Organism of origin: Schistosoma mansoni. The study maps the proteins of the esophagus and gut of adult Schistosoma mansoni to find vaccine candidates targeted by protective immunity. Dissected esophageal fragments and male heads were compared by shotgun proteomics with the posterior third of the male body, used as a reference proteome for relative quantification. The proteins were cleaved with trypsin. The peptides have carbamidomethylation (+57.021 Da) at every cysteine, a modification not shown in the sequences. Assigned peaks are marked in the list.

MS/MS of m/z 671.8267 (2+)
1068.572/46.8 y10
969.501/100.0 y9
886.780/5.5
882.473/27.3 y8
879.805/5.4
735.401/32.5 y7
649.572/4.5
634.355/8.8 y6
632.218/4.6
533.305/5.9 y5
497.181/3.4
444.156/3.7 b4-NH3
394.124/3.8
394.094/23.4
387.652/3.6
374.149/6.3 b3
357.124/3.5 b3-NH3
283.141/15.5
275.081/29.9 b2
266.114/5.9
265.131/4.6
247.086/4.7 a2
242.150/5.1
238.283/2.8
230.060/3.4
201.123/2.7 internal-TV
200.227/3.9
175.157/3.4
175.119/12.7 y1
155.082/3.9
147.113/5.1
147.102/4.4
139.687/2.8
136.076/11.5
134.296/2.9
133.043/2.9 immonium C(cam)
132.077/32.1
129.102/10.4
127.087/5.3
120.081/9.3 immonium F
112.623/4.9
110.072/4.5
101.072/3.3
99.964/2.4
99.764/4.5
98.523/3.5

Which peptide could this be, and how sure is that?
NCVSFTTTVSAR
Conf.: 99%

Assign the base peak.
m/z 969.501: y9, the last 9 residues (SFTTTVSAR), charge 1+.

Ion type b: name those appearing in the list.
b2 and b3.